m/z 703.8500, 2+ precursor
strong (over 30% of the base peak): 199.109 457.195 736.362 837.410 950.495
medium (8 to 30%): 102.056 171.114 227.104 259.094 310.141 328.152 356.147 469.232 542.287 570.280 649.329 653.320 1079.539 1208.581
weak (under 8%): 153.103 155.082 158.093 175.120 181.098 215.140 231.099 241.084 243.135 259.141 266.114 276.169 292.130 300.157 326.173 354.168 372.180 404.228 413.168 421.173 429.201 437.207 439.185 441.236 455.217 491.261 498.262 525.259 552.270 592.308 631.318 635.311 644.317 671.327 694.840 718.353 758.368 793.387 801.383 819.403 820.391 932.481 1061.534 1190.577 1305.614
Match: TPEEITSGTGGTTR
How sure: 40%
Could also be: TPEEITSGTSGATR 35%; TPEEITSGTSGTAR 15%
Another sequence also explains some of the peaks.
Marked peaks (first sequence): 837.410: y9, 736.362: y8, 457.195: b4, 950.495: y10, 199.109: b2, 1079.539: y11, 649.329: y7, 356.147: int(PEE), 171.114: a2, 653.320: y13^2, 328.152: b3, 227.104: int(PE), 1208.581: y12, 570.280: b5, 310.141: b3-18, 469.232: int(PEEI), 259.094: int(EE), 542.287: a5, 102.056: imm(E), 694.840: prec-18^2, 552.270: b5-18, 439.185: b4-18, 491.261: y5, 429.201: a4, 592.308: y6, 175.120: y1, 644.317: y13-18^2, 819.403: y9-18, 1061.534: y11-18, 1190.577: y12-18, 671.327: b6, 181.098: b2-18, 215.140: int(IT), 241.084: int(EE-18), 231.099: int(EE-28), 820.391: y9-17, 718.353: y8-18, 276.169: y2, 372.180: int(EEI), 932.481: y10-18, 354.168: int(EEI-18), 158.093: y1-17, 259.141: y2-17, 631.318: y7-18, 300.157: a3, 243.135: int(EI)

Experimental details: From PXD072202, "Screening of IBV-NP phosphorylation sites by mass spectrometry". Organisms in this study: Influenza B virus and Influenza B virus (B/Yamanashi/61/2008). Recorded for this sample: strain: B/Yamanashi/61/2008; extract: in-gel tryptic digest. Proteins were cut into peptides with trypsin. MS used: Q Exactive.